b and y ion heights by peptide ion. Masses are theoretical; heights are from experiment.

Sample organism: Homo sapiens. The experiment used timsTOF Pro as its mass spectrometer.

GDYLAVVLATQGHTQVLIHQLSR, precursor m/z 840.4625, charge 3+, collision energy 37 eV
1036.09:100 (y19^2+)
901.51:87 (y16^2+)
449.20:79 (b4)
666.38:79 (y11^2+)
951.04:77 (y17^2+)
547.33:72 (y9^2+)
320.68:70 (y5^2+)
694.89:70 (y12^2+)
1174.17:65 (y21^2+)
809.44:65 (y14^2+)
1092.63:60 (y20^2+)
902.50:58 (b9)
520.24:54 (b5)
1093.65:53 (y9)
640.35:52 (y5)
758.92:39 (y13^2+)
336.12:38 (b3)
619.31:37 (b6)
753.44:33 (y6)
831.46:31 (b8)
718.38:30 (b7)
844.96:29 (y15^2+)
1000.57:29 (y18^2+)
866.52:28 (y7)
965.59:5 (y8)

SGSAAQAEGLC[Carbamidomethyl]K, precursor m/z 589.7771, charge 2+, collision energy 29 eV
677.33:100 (y6)
876.42:94 (y8)
477.25:78 (y4)
374.17:70 (b5)
502.23:62 (b6)
947.46:57 (y9)
1034.49:54 (y10)
606.29:53 (y5)
702.31:51 (b8)
303.13:45 (b4)
307.14:45 (y2)
805.39:39 (y7)

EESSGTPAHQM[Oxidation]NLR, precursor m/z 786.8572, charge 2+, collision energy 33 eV
677.34:100 (y5)
814.40:89 (y6)
549.28:79 (y4)
591.23:66 (b6)
1024.43:55 (b10)
433.16:48 (b4)
896.37:36 (b9)
982.49:22 (y8)

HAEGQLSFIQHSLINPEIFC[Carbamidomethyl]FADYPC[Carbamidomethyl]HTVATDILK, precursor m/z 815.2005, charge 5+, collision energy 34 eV
709.36:100 (y12^2+)
627.83:99 (y11^2+)
1081.56:80 (b19^2+)
951.48:75 (b17^2+)
875.93:71 (y15^2+)
838.43:70 (b15^2+)
1029.48:67 (y17^2+)
724.87:65 (b13^2+)
723.34:65 (b7)
1008.02:64 (b18^2+)
802.39:59 (y14^2+)
636.31:57 (b6)
955.94:51 (y16^2+)
1157.60:44 (y10)
668.33:42 (b12^2+)
1254.65:42 (y11)
781.41:36 (b14^2+)
759.46:34 (y7)
660.39:15 (y6)

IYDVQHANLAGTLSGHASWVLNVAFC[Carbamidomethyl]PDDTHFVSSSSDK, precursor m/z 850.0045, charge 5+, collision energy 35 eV
591.80:100 (b11^2+)
1117.57:87 (b21^2+)
949.91:78 (y17^2+)
610.27:73 (y6)
642.32:71 (b12^2+)
993.46:70 (y9)
1224.13:68 (b23^2+)
523.24:63 (y5)
900.38:62 (y16^2+)
864.86:60 (y15^2+)
1006.94:57 (y18^2+)
918.46:53 (b18^2+)
1421.62:52 (y13)
756.37:48 (b6)
1174.59:47 (b22^2+)
1259.65:43 (b24^2+)
709.34:28 (y7)
711.31:24 (y13^2+)
941.45:19 (b8)
791.33:12 (y14^2+)
1011.50:7 (b19^2+)
1061.03:6 (b20^2+)

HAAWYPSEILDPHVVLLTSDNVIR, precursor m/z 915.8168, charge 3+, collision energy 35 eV
808.90:100 (b14^2+)
789.44:90 (y14^2+)
501.31:89 (y4)
466.22:87 (b4)
1129.66:78 (y10)
616.34:64 (y5)
858.43:60 (b15^2+)
703.37:60 (y6)
1140.62:59 (y20^2+)
917.51:58 (y8)
845.98:57 (y15^2+)
942.41:55 (b8)
629.28:54 (b5)
731.92:54 (y13^2+)
1059.08:53 (y19^2+)
804.42:52 (y7)
1228.73:42 (y11)
1030.59:40 (y9)
387.27:37 (y3)
1269.17:21 (y22^2+)
1283.61:8 (b11)

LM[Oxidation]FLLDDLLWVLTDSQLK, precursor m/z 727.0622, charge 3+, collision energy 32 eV
545.30:100 (y9^2+)
903.51:86 (y8)
749.39:77 (b6)
260.20:72 (y2)
475.29:64 (y4)
804.45:60 (y7)
977.50:51 (b8)
408.20:49 (b3)
521.28:46 (b4)
691.36:44 (y6)
1089.59:38 (y9)
864.42:36 (b7)
1090.59:34 (b9)
590.31:21 (y5)

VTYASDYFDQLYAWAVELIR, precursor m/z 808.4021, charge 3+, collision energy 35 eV
886.51:100 (y7)
629.40:90 (y5)
957.55:81 (y8)
530.33:69 (y4)
443.76:50 (y7^2+)
700.44:50 (y6)
435.22:42 (b4)
479.28:40 (y8^2+)
637.28:40 (b6)
1120.61:38 (y9)
364.19:37 (b3)
315.20:35 (y5^2+)
800.35:33 (b7)
1030.51:30 (y17^2+)
617.35:29 (y10^2+)
401.29:28 (y3)
1062.44:26 (b9)
560.81:25 (y9^2+)
1233.70:22 (y10)
288.20:20 (y2)
812.43:18 (y13^2+)
522.26:16 (b5)
947.41:16 (b8)
1537.68:14 (b13)
1303.58:11 (b11)
1190.50:6 (b10)

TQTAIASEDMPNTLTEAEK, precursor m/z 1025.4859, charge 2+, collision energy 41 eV
347.19:100 (y3)
402.20:94 (b4)
802.39:80 (b8)
917.42:74 (b9)
1002.51:65 (y9)
515.28:64 (b5)
230.11:63 (b2)
586.32:63 (b6)
331.16:49 (b3)
1145.51:48 (b11)
476.24:47 (y4)
1133.55:47 (y10)
577.28:46 (y5)
791.41:46 (y7)
673.35:39 (b7)
1048.46:38 (b10)
905.46:36 (y8)
1248.58:36 (y11)
690.37:31 (y6)
1535.69:25 (y14)
1377.62:18 (y12)
1464.65:14 (y13)

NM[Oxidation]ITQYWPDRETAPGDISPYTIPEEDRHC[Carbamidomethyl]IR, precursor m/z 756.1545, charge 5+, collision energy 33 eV
843.41:100 (y13^2+)
886.92:64 (y14^2+)
371.20:63 (y5^2+)
713.35:51 (y11^2+)
604.28:47 (b5)
1078.02:45 (y18^2+)
794.88:44 (y12^2+)
476.22:42 (b4)
946.42:41 (b16^2+)
262.09:38 (b2)
767.34:38 (b6)
888.90:38 (b15^2+)
606.28:35 (y9^2+)
375.17:31 (b3)
1002.96:31 (b17^2+)
493.24:28 (y7^2+)
776.35:25 (b12^2+)
811.87:23 (b13^2+)
741.39:12 (y5)
953.42:5 (b7)
448.23:5 (y3)